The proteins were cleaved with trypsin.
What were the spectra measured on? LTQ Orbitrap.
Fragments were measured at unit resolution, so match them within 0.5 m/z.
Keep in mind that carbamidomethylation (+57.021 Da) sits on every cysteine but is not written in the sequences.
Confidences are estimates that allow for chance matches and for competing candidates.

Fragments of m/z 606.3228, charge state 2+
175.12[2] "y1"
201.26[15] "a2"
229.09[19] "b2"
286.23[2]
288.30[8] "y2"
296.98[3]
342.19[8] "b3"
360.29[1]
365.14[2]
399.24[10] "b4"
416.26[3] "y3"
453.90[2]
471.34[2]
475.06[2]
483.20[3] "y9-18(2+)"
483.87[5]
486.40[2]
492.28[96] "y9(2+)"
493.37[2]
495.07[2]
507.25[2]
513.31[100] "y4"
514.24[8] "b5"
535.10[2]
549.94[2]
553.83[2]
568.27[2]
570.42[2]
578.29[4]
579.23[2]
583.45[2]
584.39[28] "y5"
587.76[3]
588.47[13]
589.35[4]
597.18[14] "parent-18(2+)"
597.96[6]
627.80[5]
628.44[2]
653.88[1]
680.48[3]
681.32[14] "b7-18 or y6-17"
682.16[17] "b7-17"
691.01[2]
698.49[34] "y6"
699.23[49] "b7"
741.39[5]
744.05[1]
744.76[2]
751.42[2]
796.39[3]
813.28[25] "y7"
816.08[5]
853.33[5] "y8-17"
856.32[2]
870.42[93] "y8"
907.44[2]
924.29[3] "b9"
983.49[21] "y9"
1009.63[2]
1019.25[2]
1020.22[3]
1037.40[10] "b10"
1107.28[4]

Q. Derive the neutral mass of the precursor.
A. Applying (m/z − 1.00728) × 2 yields 1210.631 Da.

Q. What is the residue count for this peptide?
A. It contains 11 residues.

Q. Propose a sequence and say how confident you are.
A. DILGDNAPQLR
Assignment confidence: 0.99